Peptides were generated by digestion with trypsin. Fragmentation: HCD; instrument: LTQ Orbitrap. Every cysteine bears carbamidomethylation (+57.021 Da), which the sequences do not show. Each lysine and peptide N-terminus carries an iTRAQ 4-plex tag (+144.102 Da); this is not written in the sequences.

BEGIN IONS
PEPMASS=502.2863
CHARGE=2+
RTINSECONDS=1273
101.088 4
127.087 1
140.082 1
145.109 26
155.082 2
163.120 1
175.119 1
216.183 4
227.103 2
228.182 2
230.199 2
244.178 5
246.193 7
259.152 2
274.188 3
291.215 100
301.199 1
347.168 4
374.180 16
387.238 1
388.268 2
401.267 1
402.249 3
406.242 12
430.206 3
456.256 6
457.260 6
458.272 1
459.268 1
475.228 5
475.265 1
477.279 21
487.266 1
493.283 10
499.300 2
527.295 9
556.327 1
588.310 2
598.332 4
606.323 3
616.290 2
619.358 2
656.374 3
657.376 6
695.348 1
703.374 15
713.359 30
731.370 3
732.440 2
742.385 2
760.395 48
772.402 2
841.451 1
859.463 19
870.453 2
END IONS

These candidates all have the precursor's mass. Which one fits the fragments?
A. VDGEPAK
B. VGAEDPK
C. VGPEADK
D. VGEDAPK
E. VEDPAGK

It is C, VGPEADK. b and y ions matched: 4 for A, 7 for B, 11 for C, 7 for D and 4 for E.

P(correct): 0.99
Labelled peaks: y1+ 291.215, y6+ 760.395, b6+ 713.359, whole tag 145.109, y3+ 477.279, y5+ 703.374, y2+ 406.242, parent-H2O++ 493.283, b4+ 527.295, b1+ 244.178, a1+ 216.183, b5+ 598.332, y4+ 606.323, y1-NH3+ 274.188, y4-H2O+ 588.310, y6-H2O+ 742.385, a4+ 499.300, GP internal 155.082, PE internal 227.103, b2+ 301.199, b6-H2O+ 695.348, y3-H2O+ 459.268, GP-CO internal 127.087